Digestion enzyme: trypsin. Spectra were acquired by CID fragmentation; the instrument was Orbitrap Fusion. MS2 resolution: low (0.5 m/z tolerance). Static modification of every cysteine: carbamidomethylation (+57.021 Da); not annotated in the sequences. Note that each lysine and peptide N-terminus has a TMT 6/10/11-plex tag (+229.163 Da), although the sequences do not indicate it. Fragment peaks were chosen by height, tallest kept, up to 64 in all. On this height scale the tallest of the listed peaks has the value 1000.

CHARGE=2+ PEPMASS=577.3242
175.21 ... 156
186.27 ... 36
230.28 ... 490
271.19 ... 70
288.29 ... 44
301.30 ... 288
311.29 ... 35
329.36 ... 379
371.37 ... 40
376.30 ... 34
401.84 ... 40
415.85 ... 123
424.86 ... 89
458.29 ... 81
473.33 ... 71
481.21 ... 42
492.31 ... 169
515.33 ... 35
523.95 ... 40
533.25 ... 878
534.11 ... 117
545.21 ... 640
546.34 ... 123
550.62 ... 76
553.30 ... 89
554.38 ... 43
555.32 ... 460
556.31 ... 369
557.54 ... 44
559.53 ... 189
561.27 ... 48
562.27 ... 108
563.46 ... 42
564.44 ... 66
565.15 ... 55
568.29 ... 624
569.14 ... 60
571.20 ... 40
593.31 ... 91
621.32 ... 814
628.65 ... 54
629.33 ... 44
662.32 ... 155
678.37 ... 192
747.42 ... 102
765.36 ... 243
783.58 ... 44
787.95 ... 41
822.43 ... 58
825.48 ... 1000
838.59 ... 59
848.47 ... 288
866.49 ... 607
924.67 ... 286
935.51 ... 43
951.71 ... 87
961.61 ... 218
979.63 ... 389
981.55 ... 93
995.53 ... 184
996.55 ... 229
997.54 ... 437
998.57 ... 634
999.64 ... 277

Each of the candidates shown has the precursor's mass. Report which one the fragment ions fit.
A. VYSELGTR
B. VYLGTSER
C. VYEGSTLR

Chosen: C (VYEGSTLR).

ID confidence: very strong
Fragment annotation: 175.21 (y1) | 288.29 (y2) | 533.25 (y5) | 662.32 (y6) | 825.48 (y7) | 329.36 (b1) | 492.31 (b2) | 621.32 (b3) | 678.37 (b4) | 765.36 (b5) | 866.49 (b6) | 979.63 (b7) | 271.19 (y2-17) | 371.37 (y3-18) | 458.29 (y4-18) | 515.33 (y5-18) | 747.42 (b5-18) | 848.47 (b6-18) | 961.61 (b7-18) | 301.30 (a1) | 593.31 (a3) | 568.29 (precursor-18^2+) | 534.11 (y5 M+1)